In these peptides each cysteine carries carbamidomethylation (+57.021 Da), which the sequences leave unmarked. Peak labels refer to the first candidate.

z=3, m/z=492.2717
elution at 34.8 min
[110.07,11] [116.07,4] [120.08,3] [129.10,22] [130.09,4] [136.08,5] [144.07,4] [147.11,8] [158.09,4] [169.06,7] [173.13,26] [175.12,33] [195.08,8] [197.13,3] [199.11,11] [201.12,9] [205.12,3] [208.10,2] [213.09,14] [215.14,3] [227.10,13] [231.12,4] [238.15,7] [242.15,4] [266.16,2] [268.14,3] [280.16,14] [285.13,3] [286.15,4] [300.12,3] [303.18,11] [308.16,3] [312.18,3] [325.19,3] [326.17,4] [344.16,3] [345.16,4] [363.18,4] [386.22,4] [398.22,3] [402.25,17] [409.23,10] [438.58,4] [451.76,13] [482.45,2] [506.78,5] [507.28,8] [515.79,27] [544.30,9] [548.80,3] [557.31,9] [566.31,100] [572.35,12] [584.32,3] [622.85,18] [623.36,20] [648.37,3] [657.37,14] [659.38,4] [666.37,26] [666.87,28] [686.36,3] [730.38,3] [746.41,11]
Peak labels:
a(1): 116.07
b(1): 144.07
y(1)-NH3: 158.09
int SL-CO: 173.13
y(1): 175.12
int LT-H2O: 197.13
int SL: 201.12
b(2)-H2O: 213.09
int LT: 215.14
y(2)-NH3: 286.15
y(2): 303.18
b(3)-H2O: 326.17
int TQR: 386.22
y(3): 402.25
y(8)++: 451.76
y(9)-H2O++: 506.78
y(9)-NH3++: 507.28
y(9)++: 515.79
y(10)-H2O++: 557.31
y(10)++: 566.31
y(5): 572.35
y(11)++: 622.85
y(11)++ iso1: 623.36
y(12)-H2O++: 657.37
y(6): 659.38
y(12)++: 666.37
y(12)++ iso1: 666.87
y(7): 746.41
Assignment: [+42.0106]-TSLTQRSSGLVQR
Estimated probability: 99%
Mods: acetylation on the N-terminus
Chemical formula: C60H107N21O22
Calculated monoisotopic mass: 1473.7900 Da
Mass error: +2.2 ppm
Bond coverage: 11 of 12
Protein: Golgi phosphoprotein 3 (GOLPH3, Q9H4A6)
Position in protein: 2-14
Observed mass: 1473.793 Da
Order not shown by the fragments: G9-L10

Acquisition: The biological material was derived from Homo sapiens. Proteins were proteolysed with trypsin. The fragmentation method was HCD.